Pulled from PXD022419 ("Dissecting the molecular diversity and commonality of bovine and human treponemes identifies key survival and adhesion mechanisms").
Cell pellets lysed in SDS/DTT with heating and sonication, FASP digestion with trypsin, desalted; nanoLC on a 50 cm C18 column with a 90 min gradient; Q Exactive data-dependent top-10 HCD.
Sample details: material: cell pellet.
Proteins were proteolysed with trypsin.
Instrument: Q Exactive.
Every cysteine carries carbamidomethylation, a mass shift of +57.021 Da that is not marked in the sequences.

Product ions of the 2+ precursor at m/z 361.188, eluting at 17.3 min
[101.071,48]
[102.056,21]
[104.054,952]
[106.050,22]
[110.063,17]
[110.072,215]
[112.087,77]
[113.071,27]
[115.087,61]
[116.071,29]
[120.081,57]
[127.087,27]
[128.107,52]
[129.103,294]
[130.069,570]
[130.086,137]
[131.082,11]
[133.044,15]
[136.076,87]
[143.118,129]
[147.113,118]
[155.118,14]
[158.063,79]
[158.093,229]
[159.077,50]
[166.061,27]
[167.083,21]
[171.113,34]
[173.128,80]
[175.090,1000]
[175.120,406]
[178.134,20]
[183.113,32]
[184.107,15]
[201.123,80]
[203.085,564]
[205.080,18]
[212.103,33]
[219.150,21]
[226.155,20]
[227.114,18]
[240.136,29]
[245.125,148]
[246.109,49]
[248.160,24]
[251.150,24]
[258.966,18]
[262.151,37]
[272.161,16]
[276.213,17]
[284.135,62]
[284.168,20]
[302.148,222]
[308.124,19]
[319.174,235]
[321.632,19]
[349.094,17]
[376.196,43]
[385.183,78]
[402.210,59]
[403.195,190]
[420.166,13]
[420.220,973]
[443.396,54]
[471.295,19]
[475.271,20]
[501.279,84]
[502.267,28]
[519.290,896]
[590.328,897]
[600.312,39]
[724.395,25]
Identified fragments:
175.120 y1
262.151 y2
319.174 y3
420.220 y4
519.290 y5
590.328 y6
203.085 b2
158.093 y1-NH3
245.125 y2-NH3
402.210 y4-H2O
501.279 y5-H2O
502.267 y5-NH3
175.090 a2
131.082 int. TG-CO
143.118 int. AV-CO
159.077 int. TG
171.113 int. AV
173.128 int. VT-CO
183.113 int. VT-H2O
201.123 int. VT
246.109 int. TGS
272.161 int. AVT
104.054 M immonium
112.087 R-NH3 immonium
Candidate: MAVTGSR
Estimated confidence: very strong
Calculated mass: 720.3589 Da
Cleavages seen: 6 of 6
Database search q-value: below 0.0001
Precursor neutral mass: 720.361 Da
Order not fixed by the main ion series: none